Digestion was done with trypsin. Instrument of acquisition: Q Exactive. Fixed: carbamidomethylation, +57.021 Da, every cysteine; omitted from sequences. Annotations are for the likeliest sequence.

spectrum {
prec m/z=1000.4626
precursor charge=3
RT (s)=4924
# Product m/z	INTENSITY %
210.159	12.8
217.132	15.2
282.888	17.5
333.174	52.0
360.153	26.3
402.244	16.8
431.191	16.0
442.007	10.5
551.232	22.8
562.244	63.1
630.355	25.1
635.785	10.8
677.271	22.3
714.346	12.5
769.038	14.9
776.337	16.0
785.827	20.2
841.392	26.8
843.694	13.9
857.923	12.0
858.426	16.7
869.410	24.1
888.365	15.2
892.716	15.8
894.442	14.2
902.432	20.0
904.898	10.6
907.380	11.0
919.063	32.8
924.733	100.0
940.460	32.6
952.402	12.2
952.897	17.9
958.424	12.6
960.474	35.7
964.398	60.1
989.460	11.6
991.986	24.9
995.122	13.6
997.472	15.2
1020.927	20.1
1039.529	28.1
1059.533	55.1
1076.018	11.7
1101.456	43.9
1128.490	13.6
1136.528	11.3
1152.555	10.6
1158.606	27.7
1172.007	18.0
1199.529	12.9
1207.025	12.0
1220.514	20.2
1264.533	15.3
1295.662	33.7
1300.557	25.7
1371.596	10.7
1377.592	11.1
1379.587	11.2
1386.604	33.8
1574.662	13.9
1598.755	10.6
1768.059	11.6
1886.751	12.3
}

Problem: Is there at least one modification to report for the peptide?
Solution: No reportable modification.

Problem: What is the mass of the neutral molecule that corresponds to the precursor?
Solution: Evaluating 3 × (m/z − 1.00728) gives 2998.366 Da.

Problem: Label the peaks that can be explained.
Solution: y3 at 333.174, y6 at 562.244, y7 at 677.271, y8 at 776.337, y9 at 907.380, y10 at 964.398, y11 at 1101.456, y11++ at 551.232, y13 at 1300.557, y14 at 1371.596, y18++ at 888.365, y19++ at 952.402, y20++ at 1020.927, y24++ at 1207.025, y25++ at 1264.533, y27++ at 1386.604, y27+++ at 924.733, y19-NH3 at 1886.751, y27-H2O++ at 1377.592, b2-H2O at 210.159, b16-H2O++ at 841.392, int(PFD) at 360.153, int(PFDA) at 431.191, y19++ iso1 at 952.897

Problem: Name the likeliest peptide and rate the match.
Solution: KVPFDASTLHQSDAMAAQHGMVDGGDGEK
Match probability: 99%
Further peaks fit a co-eluting peptide: GGVASGFQHVVTNDVEVQR [z=2] - y3 at 402.244, y5 at 630.355, b10 at 940.460, y8 at 960.474, b11 at 1039.529, y9 at 1059.533, y10 at 1158.606, y11 at 1295.662